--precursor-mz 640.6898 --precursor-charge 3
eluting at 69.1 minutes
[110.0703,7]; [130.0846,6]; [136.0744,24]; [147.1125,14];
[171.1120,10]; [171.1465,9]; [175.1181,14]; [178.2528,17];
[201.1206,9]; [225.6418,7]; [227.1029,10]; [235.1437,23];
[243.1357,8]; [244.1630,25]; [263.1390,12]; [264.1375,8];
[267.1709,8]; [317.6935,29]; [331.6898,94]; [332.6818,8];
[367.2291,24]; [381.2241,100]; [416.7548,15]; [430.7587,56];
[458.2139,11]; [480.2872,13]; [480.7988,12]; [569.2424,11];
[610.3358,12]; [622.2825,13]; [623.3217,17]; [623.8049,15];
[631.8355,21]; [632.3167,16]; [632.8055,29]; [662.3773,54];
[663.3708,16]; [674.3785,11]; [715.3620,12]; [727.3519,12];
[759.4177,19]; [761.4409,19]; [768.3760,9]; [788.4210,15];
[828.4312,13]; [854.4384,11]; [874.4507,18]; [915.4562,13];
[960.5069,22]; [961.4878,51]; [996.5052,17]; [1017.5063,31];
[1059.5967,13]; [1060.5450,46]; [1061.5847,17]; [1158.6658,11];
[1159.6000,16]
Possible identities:
1) LSRPAHVVVSN(deam)GEVEVVK (98%)
Formula: C84H142N24O27 | Calculated monoisotopic mass: 1919.0476 Da | Precursor error: -0.0 ppm | Intensity explained: 48% | Backbone bonds with an ion: 9 of 17 | Observed mass: 1919.048 Da | Stretches of unproven order: L1-S2, R3-H6, G12-E15
Fragment matches: 110.07 H immonium, 130.08 y1-NH3, 147.11 y1, 201.12 b2, 331.69 b6++, 381.22 b7++, 430.76 b8++, 480.29 b9++, 662.38 b6, 715.36 b14-NH3++, 759.42 y7, 761.44 b7, 788.42 b15++, 874.45 y8, 961.49 y9, 1060.55 y10, 1159.60 y11

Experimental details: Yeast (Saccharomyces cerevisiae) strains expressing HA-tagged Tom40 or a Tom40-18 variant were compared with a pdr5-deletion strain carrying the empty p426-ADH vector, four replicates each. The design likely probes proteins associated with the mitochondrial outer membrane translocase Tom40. Conditions of this sample: organism: Saccharomyces cerevisiae. The enzyme used for digestion was trypsin. The fragmentation method was HCD.